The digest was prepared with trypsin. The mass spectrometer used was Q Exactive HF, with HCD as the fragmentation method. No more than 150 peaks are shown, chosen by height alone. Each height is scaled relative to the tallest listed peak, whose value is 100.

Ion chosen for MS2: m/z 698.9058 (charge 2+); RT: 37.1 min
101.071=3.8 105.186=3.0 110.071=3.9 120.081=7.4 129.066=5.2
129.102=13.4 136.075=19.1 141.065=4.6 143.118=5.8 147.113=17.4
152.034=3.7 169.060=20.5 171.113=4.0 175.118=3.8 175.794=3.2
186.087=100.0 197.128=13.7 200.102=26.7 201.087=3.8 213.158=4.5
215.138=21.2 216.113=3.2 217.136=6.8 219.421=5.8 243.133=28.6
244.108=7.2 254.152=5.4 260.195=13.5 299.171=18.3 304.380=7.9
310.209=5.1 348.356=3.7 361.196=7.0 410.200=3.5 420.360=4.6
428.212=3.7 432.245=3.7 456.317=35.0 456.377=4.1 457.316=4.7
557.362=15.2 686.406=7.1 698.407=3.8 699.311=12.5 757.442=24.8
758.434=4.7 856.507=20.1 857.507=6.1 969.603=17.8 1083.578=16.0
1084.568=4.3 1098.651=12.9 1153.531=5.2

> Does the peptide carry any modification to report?
No modification to report.

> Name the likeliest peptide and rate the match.
GQIELVAETPVLK, probability 0.99

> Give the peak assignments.
147.113 y1, 260.195 y2, 456.317 y4, 557.362 y5, 686.406 y6, 757.442 y7, 856.507 y8, 969.603 y9, 186.087 b2, 299.171 b3, 428.212 b4, 129.102 y1-H2O, 169.060 b2-NH3, 410.200 b4-H2O, 143.118 int(VA-CO), 171.113 int(VA), 197.128 int(PV), 201.087 int(AE), 213.158 int(LV), 215.138 int(IE-CO), 243.133 int(IE), 310.209 int(PVL), 101.071 imm Q, 457.316 y4+i, 857.507 y8+i

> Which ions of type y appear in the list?
y1, y2, y4, y5, y6, y7, y8 and y9.

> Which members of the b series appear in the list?
b2, b3 and b4.

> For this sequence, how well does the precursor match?
m/z (calc) = 698.9059; error = -0.2 ppm.

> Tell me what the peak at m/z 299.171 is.
That's b3 at m/z 299.171, in other words the first 3 residues (GQI), charge 1+.